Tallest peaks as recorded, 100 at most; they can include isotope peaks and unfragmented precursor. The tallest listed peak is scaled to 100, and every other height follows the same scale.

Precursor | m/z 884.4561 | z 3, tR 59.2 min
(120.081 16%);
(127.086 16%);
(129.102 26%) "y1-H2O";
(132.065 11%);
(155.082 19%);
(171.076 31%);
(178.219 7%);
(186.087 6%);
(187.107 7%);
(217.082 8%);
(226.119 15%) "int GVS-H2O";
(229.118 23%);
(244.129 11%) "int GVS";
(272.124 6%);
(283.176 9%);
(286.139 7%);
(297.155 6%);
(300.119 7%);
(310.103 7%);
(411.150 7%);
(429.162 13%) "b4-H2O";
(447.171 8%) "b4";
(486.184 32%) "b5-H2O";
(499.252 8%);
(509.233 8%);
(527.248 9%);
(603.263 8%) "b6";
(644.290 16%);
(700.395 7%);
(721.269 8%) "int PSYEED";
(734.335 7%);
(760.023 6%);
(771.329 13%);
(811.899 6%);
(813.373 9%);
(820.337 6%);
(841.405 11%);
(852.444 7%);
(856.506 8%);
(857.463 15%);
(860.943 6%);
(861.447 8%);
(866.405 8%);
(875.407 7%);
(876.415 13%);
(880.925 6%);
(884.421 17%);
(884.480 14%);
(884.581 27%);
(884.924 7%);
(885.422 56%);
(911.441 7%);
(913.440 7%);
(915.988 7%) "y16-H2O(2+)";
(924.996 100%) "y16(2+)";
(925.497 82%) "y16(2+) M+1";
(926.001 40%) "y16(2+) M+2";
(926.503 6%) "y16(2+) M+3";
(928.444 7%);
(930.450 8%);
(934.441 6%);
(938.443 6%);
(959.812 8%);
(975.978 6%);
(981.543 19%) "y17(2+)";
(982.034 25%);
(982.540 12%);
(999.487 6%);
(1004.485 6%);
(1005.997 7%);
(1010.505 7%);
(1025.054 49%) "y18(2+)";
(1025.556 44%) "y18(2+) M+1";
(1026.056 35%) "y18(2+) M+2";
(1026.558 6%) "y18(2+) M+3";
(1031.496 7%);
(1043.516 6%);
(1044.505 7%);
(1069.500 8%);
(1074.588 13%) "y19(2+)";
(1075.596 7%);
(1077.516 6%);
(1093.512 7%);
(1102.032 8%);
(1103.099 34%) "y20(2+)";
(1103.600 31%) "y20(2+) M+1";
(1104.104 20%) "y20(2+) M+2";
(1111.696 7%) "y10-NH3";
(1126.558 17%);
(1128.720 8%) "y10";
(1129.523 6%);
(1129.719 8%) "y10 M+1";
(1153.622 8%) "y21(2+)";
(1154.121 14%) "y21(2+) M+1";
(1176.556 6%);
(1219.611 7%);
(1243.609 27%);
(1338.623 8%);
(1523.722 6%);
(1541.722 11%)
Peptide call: (+42.01)-STDTGVSLPSYEEDQGSKLIRKAK - 90%
Theoretical neutral mass: 2650.3450 Da | Error: +0.6 ppm | Backbone bonds with an ion: 7 of 23 | Protein: HIG1 domain family member 1A, mitochondrial (HIGD1A, Q9Y241) | Organism: Homo sapiens

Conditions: The analysed material came from Homo sapiens. Conditions of this sample: extract: HLA-I bound peptides (immunoprecipitation). No protease was added before measurement. Peptides were fragmented with HCD and the spectra were recorded on Orbitrap Fusion Lumos.